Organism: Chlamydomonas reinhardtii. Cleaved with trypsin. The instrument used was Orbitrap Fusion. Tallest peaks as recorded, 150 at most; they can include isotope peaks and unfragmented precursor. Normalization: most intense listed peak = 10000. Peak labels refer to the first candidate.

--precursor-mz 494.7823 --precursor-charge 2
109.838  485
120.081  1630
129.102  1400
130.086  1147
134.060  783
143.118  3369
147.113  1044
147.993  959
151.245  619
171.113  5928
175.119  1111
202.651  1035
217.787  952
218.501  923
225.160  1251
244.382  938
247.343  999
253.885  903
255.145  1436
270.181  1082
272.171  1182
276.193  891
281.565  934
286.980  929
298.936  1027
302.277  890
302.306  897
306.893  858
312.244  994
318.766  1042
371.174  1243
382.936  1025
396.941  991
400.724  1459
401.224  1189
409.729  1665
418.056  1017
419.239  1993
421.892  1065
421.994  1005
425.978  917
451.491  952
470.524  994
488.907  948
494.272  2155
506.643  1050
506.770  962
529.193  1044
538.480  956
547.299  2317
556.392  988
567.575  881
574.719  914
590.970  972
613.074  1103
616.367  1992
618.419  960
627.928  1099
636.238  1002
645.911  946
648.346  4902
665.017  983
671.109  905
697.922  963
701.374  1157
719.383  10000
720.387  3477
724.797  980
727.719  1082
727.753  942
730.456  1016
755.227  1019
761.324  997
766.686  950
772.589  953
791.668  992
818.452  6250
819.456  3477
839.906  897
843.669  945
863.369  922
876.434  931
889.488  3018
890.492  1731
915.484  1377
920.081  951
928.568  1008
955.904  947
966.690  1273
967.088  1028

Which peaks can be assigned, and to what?
| m/z | ion |
|---|---|
| 175.119 | y1 +R |
| 272.171 | y2 +P |
| 419.239 | y3 +F |
| 547.299 | y4 +Q |
| 648.346 | y5 +T |
| 719.383 | y6 +A |
| 818.452 | y7 +V |
| 409.729 | y7++ |
| 889.488 | y8 +A |
| 171.113 | b2 +VA |
| 270.181 | b3 +V |
| 255.145 | y2-NH3 |
| 701.374 | y6-H2O |
| 400.724 | y7-H2O++ |
| 143.118 | a2 |
| 120.081 | imm. F |
| 401.224 | y7-H2O++ isotope |
| 720.387 | y6 isotope |
| 819.456 | y7 isotope |
| 890.492 | y8 isotope |

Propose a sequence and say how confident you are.
VAVATQFPR, secure, 99%

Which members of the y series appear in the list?
y1, y2, y3, y4, y5, y6, y7 and y8.

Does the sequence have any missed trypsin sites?
It has none.

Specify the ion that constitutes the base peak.
The ion y6 accounts for m/z 719.383: the last 6 residues (ATQFPR), charge 1+.